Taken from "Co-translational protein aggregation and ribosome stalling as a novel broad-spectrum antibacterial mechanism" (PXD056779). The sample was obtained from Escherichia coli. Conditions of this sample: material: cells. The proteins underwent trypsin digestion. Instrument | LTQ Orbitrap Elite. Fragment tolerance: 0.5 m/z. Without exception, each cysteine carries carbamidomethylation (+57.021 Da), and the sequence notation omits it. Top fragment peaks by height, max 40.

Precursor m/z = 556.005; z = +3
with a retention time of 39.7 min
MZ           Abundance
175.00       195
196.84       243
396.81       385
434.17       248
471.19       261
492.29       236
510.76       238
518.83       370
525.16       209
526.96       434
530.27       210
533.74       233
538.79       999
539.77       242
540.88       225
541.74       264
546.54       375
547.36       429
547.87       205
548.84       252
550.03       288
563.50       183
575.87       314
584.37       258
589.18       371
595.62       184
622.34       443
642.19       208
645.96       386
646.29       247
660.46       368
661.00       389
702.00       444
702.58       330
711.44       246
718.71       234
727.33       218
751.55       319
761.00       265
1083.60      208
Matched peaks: 541.74 is y11++, 584.37 is b5, 434.17 is b8++ +PQG, 518.83 is b10++ +GI, 547.36 is b11++ +G, 660.46 is b13++ +LL, 702.00 is b14-H2O++, 751.55 is b15-H2O++, 550.03 is p-H2O+++
Proposed peptide: LRDAKPQGGIGLLTVK (prob. 0.90)
Mods: none; Chemical formula: C74H132N22O21; Bonds covered: 5 of 15